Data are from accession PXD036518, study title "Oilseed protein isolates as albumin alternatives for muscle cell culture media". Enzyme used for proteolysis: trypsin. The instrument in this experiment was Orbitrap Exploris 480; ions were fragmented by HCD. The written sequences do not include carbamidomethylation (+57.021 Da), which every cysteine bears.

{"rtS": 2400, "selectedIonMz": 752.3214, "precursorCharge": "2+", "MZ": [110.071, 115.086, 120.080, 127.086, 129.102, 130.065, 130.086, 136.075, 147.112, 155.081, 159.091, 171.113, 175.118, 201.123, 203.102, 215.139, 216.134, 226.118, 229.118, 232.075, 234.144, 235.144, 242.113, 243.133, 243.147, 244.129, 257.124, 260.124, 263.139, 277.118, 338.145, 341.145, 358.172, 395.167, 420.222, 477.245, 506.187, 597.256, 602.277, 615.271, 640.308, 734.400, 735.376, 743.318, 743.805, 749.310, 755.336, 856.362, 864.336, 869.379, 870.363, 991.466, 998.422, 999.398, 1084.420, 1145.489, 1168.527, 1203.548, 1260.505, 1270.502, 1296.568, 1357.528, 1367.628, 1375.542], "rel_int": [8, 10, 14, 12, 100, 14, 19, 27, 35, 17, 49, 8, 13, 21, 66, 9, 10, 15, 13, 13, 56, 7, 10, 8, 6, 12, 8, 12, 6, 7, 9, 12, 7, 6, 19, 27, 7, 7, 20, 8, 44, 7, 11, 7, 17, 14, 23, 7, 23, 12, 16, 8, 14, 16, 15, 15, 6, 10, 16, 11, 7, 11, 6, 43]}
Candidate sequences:
- KN[+0.9840]DFENDYGWSK [75%]
- KNDFEN[+0.9840]DYGWSK [25%]
Peak identities (top candidate):
  129.102 y1-H2O
  234.144 y2
  159.091 imm W
  640.308 y5
  1375.542 y11
  147.112 y1
  136.075 imm Y
  477.245 y4
  755.336 y6
  864.336 b7
  130.086 y1-NH3
  420.222 y3
  743.805 prec-NH3(2+)
  1260.505 y10
  1145.489 y9
  226.118 b2-H2O
  1084.420 b9
  120.080 imm F
  749.310 b6
  998.422 y8
  869.379 y7
  244.129 b2
  341.145 b3-H2O
  1270.502 b10
  1357.528 b11
  216.134 a2
  506.187 internal-DFEN
  277.118 internal-FE
  743.318 prec-H2O(2+)